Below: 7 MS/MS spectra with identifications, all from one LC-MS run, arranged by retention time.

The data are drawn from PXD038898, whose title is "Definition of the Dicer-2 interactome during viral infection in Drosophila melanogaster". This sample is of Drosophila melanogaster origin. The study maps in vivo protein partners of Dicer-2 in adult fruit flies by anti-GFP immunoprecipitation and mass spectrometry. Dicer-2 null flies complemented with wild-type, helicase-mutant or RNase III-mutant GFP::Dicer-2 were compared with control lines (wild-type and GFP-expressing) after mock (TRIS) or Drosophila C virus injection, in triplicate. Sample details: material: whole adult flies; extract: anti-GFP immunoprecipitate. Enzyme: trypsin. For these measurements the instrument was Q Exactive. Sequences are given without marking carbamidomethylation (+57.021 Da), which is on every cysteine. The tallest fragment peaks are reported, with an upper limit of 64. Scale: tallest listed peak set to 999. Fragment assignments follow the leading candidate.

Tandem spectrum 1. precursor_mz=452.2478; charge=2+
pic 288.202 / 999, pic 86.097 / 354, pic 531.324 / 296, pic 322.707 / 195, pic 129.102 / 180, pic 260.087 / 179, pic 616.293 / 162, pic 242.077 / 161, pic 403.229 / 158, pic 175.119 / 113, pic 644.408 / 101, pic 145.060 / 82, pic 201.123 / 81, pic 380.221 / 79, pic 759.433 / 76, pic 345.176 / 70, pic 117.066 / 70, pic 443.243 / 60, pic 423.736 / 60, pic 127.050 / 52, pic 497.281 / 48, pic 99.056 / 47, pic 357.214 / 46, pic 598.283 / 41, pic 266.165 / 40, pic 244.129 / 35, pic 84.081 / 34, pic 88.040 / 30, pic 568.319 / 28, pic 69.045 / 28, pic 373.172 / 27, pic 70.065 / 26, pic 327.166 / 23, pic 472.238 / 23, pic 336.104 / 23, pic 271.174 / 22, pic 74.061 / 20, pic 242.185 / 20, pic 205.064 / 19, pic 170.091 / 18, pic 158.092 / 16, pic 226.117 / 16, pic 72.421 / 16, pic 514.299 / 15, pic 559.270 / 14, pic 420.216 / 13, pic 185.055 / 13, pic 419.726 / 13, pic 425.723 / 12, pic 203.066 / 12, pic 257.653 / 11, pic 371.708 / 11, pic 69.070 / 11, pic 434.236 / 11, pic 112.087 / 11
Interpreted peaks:
175.119 → y1 +R
288.202 → y2 +I
403.229 → y3 +D
531.324 → y4 +K
266.165 → y4²⁺
644.408 → y5 +I
322.707 → y5²⁺
759.433 → y6 +D
380.221 → y6²⁺
423.736 → y7²⁺ +S
145.060 → b2 +GS
260.087 → b3 +D
373.172 → b4 +I
616.293 → b6 +KD
158.092 → y1-NH3
271.174 → y2-NH3
514.299 → y4-NH3
257.653 → y4-NH3²⁺
371.708 → y6-NH3²⁺
127.050 → b2-H2O
242.077 → b3-H2O
598.283 → b6-H2O
117.066 → a2
345.176 → a4
443.243 → p-H2O²⁺
185.055 → internal SD-H2O
203.066 → internal SD
242.185 → internal IK
244.129 → internal KD
357.214 → internal DIK
472.238 → internal DIKD
84.081 → immonium K-NH3
86.097 → immonium L/I
88.040 → immonium D
112.087 → immonium R-NH3
Suggested sequence: GSDIKDIR
Estimated probability: 99%
Chemical formula: C37H66N12O14
Calculated mass: 902.4821 Da
Intensity explained: 85%
Backbone bonds with an ion: 7 of 7
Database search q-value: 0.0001
Taxon: Drosophila melanogaster

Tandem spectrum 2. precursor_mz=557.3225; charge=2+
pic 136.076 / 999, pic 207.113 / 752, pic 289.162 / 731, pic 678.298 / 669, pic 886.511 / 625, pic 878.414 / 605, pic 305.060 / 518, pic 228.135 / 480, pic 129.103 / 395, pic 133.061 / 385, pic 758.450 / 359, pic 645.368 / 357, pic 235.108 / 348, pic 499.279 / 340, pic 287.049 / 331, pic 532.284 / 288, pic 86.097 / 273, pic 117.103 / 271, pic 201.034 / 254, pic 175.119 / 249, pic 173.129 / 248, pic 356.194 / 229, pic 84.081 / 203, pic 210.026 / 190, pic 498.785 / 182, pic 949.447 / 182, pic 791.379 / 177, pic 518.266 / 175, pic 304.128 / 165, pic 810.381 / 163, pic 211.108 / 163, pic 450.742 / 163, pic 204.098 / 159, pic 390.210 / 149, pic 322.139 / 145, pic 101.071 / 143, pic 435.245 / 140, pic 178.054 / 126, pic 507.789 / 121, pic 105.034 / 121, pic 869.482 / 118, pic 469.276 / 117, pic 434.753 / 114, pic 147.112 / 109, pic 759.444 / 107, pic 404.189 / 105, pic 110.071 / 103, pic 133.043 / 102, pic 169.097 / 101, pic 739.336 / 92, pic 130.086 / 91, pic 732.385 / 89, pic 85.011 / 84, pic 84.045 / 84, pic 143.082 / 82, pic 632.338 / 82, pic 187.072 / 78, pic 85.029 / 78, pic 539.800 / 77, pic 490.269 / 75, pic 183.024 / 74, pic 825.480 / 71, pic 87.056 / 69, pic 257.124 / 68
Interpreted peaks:
175.119 → y1 +R
289.162 → y2 +N
404.189 → y3 +D
532.284 → y4 +K
645.368 → y5 +I
758.450 → y6 +L
886.511 → y7 +Q
507.789 → y8²⁺ +Q
228.135 → b2 +VQ
356.194 → b3 +Q
469.276 → b4 +L
825.480 → b7 +IKD
869.482 → y7-NH3
434.753 → y7-H2O²⁺
435.245 → y7-NH3²⁺
498.785 → y8-H2O²⁺
499.279 → y8-NH3²⁺
211.108 → b2-NH3
84.045 → immonium Q-NH3
84.081 → immonium K-NH3
86.097 → immonium L/I
87.056 → immonium N
101.071 → immonium Q
Suggested sequence: VQQLIKDNR
Estimated probability: 99%
Chemical formula: C47H84N16O15
Calculated mass: 1112.6302 Da
Intensity explained: 38%
Backbone bonds with an ion: 8 of 8
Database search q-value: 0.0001
Likely interfering peptide: YASICQSQR/2 at m/z 556.76, with b2 235.108, b3 322.139, y3 390.210, y4 518.266, y5 678.298, y6 791.379, y7 878.414, y8 949.447

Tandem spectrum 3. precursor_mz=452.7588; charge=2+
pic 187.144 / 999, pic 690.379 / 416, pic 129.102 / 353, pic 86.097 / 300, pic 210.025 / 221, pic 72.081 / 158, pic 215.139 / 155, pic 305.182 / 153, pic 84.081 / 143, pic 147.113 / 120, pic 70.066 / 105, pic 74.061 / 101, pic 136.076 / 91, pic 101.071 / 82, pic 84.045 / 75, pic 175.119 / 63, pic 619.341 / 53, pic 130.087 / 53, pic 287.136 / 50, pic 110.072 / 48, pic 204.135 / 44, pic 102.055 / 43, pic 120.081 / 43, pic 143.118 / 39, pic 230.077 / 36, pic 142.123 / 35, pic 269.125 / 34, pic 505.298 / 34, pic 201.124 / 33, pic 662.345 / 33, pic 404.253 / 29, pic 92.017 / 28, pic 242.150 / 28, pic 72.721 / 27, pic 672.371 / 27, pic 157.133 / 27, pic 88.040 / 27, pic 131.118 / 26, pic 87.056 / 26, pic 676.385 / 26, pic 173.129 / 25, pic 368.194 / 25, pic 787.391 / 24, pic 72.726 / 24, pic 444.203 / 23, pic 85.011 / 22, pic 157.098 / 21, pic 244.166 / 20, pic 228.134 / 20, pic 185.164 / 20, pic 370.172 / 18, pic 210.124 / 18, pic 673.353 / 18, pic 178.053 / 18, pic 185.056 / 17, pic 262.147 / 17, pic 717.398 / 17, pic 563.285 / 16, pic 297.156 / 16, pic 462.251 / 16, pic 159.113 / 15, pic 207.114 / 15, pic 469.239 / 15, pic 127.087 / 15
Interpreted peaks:
147.113 → y1 +K
204.135 → y2 +G
305.182 → y3 +T
404.253 → y4 +V
505.298 → y5 +T
619.341 → y6 +N
690.379 → y7 +A
215.139 → b2 +TI
129.102 → y1-H2O
130.087 → y1-NH3
672.371 → y7-H2O
673.353 → y7-NH3
74.061 → a1
187.144 → a2
173.129 → internal TV-CO
201.124 → internal TV
269.125 → internal ANT-H2O
287.136 → internal ANT
72.081 → immonium V
84.081 → immonium K-NH3
86.097 → immonium L/I
87.056 → immonium N
Suggested sequence: TIANTVTGK
Estimated probability: 99%
Chemical formula: C38H69N11O14
Calculated mass: 903.5025 Da
Intensity explained: 69%
Backbone bonds with an ion: 7 of 8
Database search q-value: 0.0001
Taxon: Drosophila melanogaster

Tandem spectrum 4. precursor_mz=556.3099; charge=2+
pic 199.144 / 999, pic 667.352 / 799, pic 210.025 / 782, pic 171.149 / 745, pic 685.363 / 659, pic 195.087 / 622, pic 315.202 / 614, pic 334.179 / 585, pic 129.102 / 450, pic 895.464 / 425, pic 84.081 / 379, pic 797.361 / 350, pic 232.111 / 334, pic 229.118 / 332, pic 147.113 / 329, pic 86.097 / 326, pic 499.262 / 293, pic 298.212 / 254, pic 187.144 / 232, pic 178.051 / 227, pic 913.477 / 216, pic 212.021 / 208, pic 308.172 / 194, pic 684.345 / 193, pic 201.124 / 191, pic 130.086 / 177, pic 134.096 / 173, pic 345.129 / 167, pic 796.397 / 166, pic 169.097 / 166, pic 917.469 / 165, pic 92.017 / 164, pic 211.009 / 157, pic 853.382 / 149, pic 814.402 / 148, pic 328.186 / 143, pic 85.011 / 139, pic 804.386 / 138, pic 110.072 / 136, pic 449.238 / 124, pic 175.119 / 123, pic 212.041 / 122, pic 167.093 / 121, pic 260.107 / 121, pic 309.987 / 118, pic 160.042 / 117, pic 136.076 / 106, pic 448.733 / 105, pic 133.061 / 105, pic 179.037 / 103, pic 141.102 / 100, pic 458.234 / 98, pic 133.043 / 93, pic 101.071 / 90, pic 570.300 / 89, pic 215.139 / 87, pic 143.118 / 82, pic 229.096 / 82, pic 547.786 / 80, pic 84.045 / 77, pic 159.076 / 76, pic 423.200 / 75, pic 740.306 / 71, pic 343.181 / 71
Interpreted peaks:
147.113 → y1 +K
685.363 → y6
343.181 → y6²⁺
814.402 → y7 +E
913.477 → y8 +V
199.144 → b2 +VV
298.212 → b3 +V
129.102 → y1-H2O
130.086 → y1-NH3
667.352 → y6-H2O
334.179 → y6-H2O²⁺
796.397 → y7-H2O
895.464 → y8-H2O
171.149 → a2
328.186 → internal VVE
84.045 → immonium E-H2O
84.081 → immonium K-NH3
110.072 → immonium H
Suggested sequence: VVVEDGKTHK
Estimated probability: 90%
Chemical formula: C48H82N14O16
Calculated mass: 1110.6033 Da
Intensity explained: 44%
Backbone bonds with an ion: 4 of 9
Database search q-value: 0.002
Taxon: Drosophila melanogaster
Likely interfering peptide: GHLDKMDPAK/2 at m/z 556.28, with b2 195.087, b3 308.172, y3 315.202, b4 423.200, b7 797.361, y7 804.386, y8 917.469

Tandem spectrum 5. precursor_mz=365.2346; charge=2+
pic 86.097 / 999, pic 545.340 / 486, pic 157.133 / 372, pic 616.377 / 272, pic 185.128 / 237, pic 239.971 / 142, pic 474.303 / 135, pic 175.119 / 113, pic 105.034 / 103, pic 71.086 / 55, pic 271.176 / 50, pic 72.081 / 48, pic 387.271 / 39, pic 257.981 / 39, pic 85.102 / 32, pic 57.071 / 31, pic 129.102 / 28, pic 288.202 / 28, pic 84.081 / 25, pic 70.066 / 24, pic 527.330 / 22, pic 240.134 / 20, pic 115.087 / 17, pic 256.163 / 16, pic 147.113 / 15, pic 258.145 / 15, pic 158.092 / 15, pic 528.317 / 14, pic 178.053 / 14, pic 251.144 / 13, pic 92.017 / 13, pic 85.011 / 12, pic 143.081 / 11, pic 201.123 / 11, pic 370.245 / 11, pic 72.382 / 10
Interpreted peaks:
175.119 → y1 +R
288.202 → y2 +L
387.271 → y3 +V
474.303 → y4 +S
545.340 → y5 +A
616.377 → y6 +A
185.128 → b2 +LA
256.163 → b3 +A
158.092 → y1-NH3
271.176 → y2-NH3
370.245 → y3-NH3
527.330 → y5-H2O
528.317 → y5-NH3
157.133 → a2
115.087 → internal AA-CO
143.081 → internal AA
240.134 → internal ASV-H2O
258.145 → internal ASV
72.081 → immonium V
86.097 → immonium L/I
Suggested sequence: LAASVLR
Estimated probability: 99%
Chemical formula: C32H60N10O9
Calculated mass: 728.4545 Da
Intensity explained: 84%
Backbone bonds with an ion: 6 of 6
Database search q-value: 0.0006
Taxon: Drosophila melanogaster

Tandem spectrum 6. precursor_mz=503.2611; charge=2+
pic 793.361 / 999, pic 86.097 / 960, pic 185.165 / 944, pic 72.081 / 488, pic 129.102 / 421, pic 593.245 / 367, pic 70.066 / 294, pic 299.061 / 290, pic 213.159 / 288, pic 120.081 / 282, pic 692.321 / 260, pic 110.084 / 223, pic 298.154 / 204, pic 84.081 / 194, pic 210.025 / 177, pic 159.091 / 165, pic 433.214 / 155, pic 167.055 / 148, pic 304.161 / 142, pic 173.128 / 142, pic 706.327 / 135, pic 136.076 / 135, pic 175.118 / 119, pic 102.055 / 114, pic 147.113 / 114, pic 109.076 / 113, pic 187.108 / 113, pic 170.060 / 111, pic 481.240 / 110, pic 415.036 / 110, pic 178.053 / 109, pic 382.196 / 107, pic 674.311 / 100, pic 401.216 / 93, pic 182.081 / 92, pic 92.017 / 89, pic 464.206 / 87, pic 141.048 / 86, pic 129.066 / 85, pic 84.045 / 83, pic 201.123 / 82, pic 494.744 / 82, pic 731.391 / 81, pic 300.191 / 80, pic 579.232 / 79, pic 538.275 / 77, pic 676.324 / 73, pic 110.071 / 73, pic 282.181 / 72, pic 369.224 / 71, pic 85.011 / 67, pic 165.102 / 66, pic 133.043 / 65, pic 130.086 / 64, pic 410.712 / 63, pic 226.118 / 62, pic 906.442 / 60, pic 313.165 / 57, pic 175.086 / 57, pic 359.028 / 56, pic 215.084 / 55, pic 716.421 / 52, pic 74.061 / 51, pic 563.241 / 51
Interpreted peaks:
175.118 → y1 +R
433.214 → y4 +GSN
593.245 → y5 +C
706.327 → y6 +L
793.361 → y7 +S
906.442 → y8 +I
213.159 → b2 +VI
300.191 → b3 +S
282.181 → b3-H2O
185.165 → a2
494.744 → p-NH3²⁺
173.128 → internal IS-CO
201.123 → internal IS
72.081 → immonium V
86.097 → immonium L/I
133.043 → immonium C(cam)
Suggested sequence: VISLCGSNR
Estimated probability: 99%
Chemical formula: C40H72N14O14S
Calculated mass: 1004.5073 Da
Intensity explained: 46%
Backbone bonds with an ion: 6 of 8
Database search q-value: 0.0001
Taxon: Drosophila melanogaster

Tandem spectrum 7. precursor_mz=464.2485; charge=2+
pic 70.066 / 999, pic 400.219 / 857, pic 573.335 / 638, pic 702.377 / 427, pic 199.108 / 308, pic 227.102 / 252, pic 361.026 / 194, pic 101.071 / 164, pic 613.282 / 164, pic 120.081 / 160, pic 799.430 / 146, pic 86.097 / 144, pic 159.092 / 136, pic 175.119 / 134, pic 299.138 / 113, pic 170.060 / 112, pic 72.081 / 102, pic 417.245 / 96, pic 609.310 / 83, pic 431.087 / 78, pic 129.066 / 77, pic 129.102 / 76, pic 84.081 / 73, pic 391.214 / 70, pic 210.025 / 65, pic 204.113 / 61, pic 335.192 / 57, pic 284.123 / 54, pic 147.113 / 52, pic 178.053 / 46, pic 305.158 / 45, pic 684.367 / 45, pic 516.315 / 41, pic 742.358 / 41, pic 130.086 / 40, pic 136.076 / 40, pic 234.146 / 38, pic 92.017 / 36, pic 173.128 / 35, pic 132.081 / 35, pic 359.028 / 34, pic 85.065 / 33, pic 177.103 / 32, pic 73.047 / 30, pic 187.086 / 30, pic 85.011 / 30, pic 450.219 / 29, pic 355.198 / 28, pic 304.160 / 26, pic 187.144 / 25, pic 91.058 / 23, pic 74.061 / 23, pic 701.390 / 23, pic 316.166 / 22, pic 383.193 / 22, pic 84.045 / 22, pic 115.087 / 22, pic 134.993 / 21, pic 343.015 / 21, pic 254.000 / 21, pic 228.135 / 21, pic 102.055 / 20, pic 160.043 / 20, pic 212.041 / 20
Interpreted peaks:
175.119 → y1 +R
304.160 → y2 +E
417.245 → y3 +L
516.315 → y4 +V
573.335 → y5 +G
702.377 → y6 +E
799.430 → y7 +P
400.219 → y7²⁺
129.066 → b2 +GA
684.367 → y6-H2O
391.214 → y7-H2O²⁺
101.071 → a2
199.108 → internal PE-CO
227.102 → internal PE
284.123 → internal PEG
383.193 → internal PEGV
70.066 → immonium P
72.081 → immonium V
84.045 → immonium E-H2O
86.097 → immonium L/I
102.055 → immonium E
Suggested sequence: GAPEGVLER
Estimated probability: 99%
Chemical formula: C39H66N12O14
Calculated mass: 926.4821 Da
Intensity explained: 67%
Backbone bonds with an ion: 7 of 8
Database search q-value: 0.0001
Taxon: Drosophila melanogaster